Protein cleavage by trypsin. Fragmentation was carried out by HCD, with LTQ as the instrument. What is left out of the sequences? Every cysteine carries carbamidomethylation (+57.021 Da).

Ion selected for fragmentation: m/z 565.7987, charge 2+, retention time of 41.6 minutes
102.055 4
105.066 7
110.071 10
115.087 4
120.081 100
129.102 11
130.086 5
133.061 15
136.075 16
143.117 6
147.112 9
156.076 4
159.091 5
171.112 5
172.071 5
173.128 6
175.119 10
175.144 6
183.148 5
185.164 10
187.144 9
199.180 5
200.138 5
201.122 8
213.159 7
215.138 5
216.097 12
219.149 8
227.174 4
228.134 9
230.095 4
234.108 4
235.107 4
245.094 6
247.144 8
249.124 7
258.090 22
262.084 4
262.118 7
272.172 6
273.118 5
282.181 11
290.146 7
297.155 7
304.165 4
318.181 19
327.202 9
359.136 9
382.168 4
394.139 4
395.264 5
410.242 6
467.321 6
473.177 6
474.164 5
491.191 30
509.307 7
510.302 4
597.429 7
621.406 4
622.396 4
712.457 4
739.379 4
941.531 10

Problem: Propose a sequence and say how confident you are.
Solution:
1. VLNLSIPCTN (prob. 0.99)

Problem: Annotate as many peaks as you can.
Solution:
133.061	y1
185.164	a2
213.159	b2
216.097	y2-H2O
234.108	y2
327.202	b3
359.136	PCT internal
394.139	y3
473.177	y4-H2O
474.164	y4-NH3
491.191	y4
509.307	b5-H2O
622.396	b6-H2O

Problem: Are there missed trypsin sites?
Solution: None were missed.

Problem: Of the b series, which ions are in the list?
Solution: b2 and b3.

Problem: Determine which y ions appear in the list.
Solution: y1, y2, y3 and y4.